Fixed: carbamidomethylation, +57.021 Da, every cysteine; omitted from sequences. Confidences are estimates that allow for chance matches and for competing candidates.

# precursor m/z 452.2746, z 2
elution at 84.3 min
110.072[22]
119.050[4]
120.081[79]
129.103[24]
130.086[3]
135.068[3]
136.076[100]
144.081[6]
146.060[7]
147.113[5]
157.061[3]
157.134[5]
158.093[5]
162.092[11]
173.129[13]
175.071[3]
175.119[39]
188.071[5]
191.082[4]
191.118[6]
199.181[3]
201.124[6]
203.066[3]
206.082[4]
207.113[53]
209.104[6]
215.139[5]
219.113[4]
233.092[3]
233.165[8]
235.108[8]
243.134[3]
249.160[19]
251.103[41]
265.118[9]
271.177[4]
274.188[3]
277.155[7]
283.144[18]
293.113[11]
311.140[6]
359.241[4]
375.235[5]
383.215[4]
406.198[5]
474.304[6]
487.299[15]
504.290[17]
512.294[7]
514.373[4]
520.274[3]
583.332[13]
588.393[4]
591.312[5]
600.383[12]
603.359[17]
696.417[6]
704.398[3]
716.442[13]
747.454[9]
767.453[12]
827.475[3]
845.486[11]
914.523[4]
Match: GVFLQALR - 99%
Modified residues: none; Formula: C42H70N12O10; Monoisotopic mass: 902.5338 Da; Mass error: +1.0 ppm; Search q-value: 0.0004; Protein match: Coiled-coil domain-containing protein 13 (Ccdc13, D3YV10); Residues: 695-702; Taxon: Mus musculus; Neutral mass: 902.535 Da
What each peak is: 120.081 (imm. F); 129.103 (a2+); 158.093 (y1-NH3+); 175.119 (y1+); 271.177 (y2-NH3+); 359.241 (y3+); 487.299 (y4+); 600.383 (y5+); 747.454 (y6+)

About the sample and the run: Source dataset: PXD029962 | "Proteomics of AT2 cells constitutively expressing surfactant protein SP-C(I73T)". Derived from Mus musculus. Sample conditions: strain: C57BL/6J; material: isolated lung alveolar type 2 cells; genotype: wild type (WT/CreERT). Cleavage enzyme: trypsin. The peptide ions were fragmented by HCD; the mass spectrometer was Q Exactive HF.